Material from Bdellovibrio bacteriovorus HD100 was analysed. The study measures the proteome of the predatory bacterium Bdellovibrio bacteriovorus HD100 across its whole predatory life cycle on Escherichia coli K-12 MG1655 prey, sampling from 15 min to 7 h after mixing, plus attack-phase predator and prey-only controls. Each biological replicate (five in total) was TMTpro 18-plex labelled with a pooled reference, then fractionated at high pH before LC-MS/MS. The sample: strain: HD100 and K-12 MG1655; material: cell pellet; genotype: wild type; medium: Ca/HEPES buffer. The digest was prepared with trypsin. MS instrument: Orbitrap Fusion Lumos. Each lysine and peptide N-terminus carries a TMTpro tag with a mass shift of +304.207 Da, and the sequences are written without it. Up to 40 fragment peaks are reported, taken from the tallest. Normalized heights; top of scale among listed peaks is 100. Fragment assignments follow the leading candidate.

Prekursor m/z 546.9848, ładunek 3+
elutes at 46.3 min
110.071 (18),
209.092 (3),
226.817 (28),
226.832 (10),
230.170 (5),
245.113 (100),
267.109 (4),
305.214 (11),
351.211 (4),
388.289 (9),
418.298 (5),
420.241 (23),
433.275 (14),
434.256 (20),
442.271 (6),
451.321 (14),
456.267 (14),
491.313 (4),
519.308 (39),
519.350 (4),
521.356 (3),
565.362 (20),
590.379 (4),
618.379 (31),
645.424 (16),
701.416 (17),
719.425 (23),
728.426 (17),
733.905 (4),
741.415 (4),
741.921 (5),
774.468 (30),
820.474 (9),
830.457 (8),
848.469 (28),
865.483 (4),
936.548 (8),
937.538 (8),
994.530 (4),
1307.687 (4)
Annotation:
451.32 y1 +K
565.36 y2 +N
728.43 y3 +Y
865.48 y4 +H
994.53 y5 +E
433.28 b1 +Q
645.42 b3 +LV
774.47 b4 +E
456.27 b5²⁺ +H
848.47 y4-NH3
110.07 immonium H
305.21 intact tag
ID: QLVEHYNK (confident, 99%)
Modified residues: only the fixed ones; Elemental formula: C62[13C]14H121N15[15N]4O20; Monoisotopic mass: 1637.9386 Da; Precursor error: -3.7 ppm; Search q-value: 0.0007; From protein: Uncharacterized protein (Bd2364, Q6MKM4); Location: 405-412; Organism: Bdellovibrio bacteriovorus; Precursor neutral mass: 1637.933 Da; Residues the ladder does not order: L2-V3